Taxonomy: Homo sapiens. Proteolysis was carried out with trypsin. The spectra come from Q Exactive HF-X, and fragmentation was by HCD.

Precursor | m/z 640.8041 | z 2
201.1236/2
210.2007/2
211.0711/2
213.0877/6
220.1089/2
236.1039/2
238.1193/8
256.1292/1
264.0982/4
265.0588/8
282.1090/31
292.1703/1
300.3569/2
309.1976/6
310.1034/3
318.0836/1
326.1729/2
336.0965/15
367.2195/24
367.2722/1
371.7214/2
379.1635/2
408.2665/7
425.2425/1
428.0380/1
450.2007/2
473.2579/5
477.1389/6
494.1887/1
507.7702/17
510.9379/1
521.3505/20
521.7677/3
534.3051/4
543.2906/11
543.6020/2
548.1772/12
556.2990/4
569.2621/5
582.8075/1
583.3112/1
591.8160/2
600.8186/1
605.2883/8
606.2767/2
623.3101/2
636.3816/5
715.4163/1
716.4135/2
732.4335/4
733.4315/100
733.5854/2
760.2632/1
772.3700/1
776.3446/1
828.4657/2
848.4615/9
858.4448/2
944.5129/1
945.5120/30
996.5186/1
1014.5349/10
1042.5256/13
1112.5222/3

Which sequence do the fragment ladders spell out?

Precursor (2+) at m/z 640.8041: neutral mass 1279.594 Da.

The y series goes from the C-terminus, and its starting value is water plus a proton (19.018):
y? 309.1976: +290.1798 = a gap, not read here
y? 408.2665: +99.0689 = V
y? 521.3505: +113.0840 = L/I
y? 636.3816: +115.0311 = D
y? 733.4315: +97.0499 = P
y? 848.4615: +115.0300 = D
y? 945.5120: +97.0505 = P
y? 1112.5222: +167.0102 = S(+79.97)
From the end of the y ladder to the whole peptide (MH+): 168.08 = a gap, perhaps A + P

Starting from a proton (1.007), the b series reads from the N-terminus:
b? 336.0965: +335.0892 = a gap, not read here
b? 548.1772: +212.0807 = a gap, perhaps D + P
b? 760.2632: +212.0860 = a gap, perhaps D + P

These steps get as far as [168.08]S[Phospho]PDPDLV[290.1798], leaving the gaps open. I and L are not distinguished.

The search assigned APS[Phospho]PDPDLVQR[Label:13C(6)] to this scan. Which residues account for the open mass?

168.08 = AP (calculated 168.090)
290.1798 = QR[Label:13C(6)] (calculated 290.180)
Peptide mass: 1279.591 Da (calculated).

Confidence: 99%
Explained peaks: y2 (309.1976); y3 (408.2665); y4 (521.3505); y5 (636.3816); y6 (733.4315); y6 2+ (367.2195); y7 (848.4615); y8 (945.5120); y8 2+ (473.2579); y9 (1112.5222); y10 2+ (605.2883); b3 (336.0965); b5 (548.1772); b7 (760.2632); y2-NH3 (292.1703); y6-H2O (715.4163); y6-NH3 (716.4135); y9-H3PO4 (1014.5349); y9-H3PO4 2+ (507.7702); y10-H3PO4 2+ (556.2990); b3-H3PO4 (238.1193); b3-H2O (318.0836); b5-H3PO4 (450.2007); precursor-H3PO4 2+ (591.8160); internal-PD (213.0877); internal-PS[Phospho] (265.0588); internal-PDL (326.1729); internal-PDLV (425.2425); internal-PS[Phospho]PD (477.1389)